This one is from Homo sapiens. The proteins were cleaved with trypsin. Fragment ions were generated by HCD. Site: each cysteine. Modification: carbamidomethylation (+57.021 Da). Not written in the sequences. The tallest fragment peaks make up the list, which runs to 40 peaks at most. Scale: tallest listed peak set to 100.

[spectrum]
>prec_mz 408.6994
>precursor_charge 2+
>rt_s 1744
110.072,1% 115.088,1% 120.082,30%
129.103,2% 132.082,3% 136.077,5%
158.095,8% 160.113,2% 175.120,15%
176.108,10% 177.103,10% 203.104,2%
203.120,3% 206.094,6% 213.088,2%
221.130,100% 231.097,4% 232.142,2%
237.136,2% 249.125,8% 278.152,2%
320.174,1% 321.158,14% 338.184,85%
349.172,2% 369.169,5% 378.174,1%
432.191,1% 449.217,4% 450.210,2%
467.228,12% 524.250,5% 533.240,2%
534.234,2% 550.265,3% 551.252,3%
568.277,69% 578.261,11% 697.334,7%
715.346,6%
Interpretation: TFTEYR, 99%
Modified residues: none | Calculated mass: 815.3814 Da | Error: +3.5 ppm | Explained intensity: 84% | Protein match: Zinc finger protein 324B (ZNF324B, Q6AW86) | Organism: Homo sapiens | Order not shown by the fragments: none
Annotated peaks:
- imm F, 120.082
- imm Y, 136.077
- y1-NH3, 158.095
- y1, 175.120
- internal TE-CO, 203.104
- internal TE-H2O, 213.088
- a2, 221.130
- internal TE, 231.097
- b2, 249.125
- y2-H2O, 320.174
- y2-NH3, 321.158
- y2, 338.184
- y5-H2O(2+), 349.172
- y3-H2O, 449.217
- y3, 467.228
- y4-H2O, 550.265
- y4-NH3, 551.252
- y4, 568.277
- y5-H2O, 697.334
- y5, 715.346